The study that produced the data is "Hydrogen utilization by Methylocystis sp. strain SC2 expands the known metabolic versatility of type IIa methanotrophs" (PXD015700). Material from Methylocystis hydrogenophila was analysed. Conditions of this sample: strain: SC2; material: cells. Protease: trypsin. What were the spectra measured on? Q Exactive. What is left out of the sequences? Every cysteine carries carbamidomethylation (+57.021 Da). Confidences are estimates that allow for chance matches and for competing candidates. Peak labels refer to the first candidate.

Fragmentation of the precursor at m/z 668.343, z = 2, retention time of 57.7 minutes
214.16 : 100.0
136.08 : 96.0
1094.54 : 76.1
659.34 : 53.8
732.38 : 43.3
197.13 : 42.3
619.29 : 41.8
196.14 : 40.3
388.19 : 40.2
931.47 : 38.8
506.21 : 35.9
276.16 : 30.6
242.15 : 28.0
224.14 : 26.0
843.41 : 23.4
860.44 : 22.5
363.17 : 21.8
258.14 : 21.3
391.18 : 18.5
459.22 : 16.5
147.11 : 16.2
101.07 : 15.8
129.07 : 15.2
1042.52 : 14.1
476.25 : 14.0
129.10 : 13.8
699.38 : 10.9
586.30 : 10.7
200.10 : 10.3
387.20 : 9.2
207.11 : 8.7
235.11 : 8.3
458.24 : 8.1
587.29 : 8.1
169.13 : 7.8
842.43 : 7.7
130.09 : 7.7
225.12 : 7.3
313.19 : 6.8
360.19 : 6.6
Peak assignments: 147.11: y1; 276.16: y2; 391.18: y3; 506.21: y4; 619.29: y5; 732.38: y6; 860.44: y7; 931.47: y8; 1094.54: y9; 242.15: b2; 476.25: b4; 129.10: y1-H2O; 130.09: y1-NH3; 258.14: y2-H2O; 842.43: y7-H2O; 843.41: y7-NH3; 224.14: b2-H2O; 225.12: b2-NH3; 387.20: b3-H2O; 388.19: b3-NH3; 458.24: b4-H2O; 459.22: b4-NH3; 586.30: b5-H2O; 699.38: b6-H2O; 1042.52: b9-H2O; 101.07: a1; 214.16: a2; 659.34: precursor-H2O++; 200.10: AQ internal; 207.11: YA-CO internal; 235.11: YA internal; 313.19: AQI internal; 363.17: YAQ internal; 136.08: immonium Y
Candidates, best first:
- QIYAQIIDDEK (near certain)
Chemical formula: C59H94N14O21
Intensity explained: 88%
Bonds covered: 9 of 10
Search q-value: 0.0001
Neutral mass: 1334.671 Da